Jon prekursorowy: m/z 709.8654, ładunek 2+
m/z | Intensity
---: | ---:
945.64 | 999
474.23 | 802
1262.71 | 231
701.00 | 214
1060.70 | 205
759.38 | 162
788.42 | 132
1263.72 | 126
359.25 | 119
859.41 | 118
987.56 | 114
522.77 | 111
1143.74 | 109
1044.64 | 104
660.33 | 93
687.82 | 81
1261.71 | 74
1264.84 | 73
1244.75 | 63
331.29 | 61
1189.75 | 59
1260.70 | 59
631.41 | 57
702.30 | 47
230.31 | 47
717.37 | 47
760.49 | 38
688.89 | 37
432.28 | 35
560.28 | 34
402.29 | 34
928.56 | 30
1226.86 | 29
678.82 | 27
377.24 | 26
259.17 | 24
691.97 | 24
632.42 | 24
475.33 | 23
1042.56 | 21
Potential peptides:
#1 (tmt)-EDWGAAQGVTR (confidence 0.99)
Modified residues: a TMT 6/10/11-plex tag on the N-terminus | Theoretical neutral mass: 1417.7153 Da | Intensity explained: 77% | Backbone bonds with an ion: 10 of 10
Assigned peaks: 259.17 y2-NH3, 331.29 a1, 359.25 b1, 432.28 y4, 474.23 b2, 475.33 b2 isotope, 560.28 y5, 631.41 y6, 660.33 b3, 701.00 parent-H2O(2+), 702.30 y7, 717.37 b4, 759.38 y8, 788.42 b5, 859.41 b6, 928.56 y9-NH3, 945.64 y9, 987.56 b7, 1042.56 y10-H2O, 1044.64 b8, 1060.70 y10, 1143.74 b9, 1244.75 b10

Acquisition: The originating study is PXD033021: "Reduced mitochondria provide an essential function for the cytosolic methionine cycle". Organism(s): Paratrimastix pyriformis. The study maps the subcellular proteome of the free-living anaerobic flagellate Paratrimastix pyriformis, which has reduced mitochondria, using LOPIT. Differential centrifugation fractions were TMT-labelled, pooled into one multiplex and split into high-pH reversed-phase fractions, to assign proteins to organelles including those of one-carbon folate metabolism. Protein cleavage by trypsin. These are CID spectra acquired on Orbitrap Fusion. Expect fragment mass errors of up to 0.5 m/z.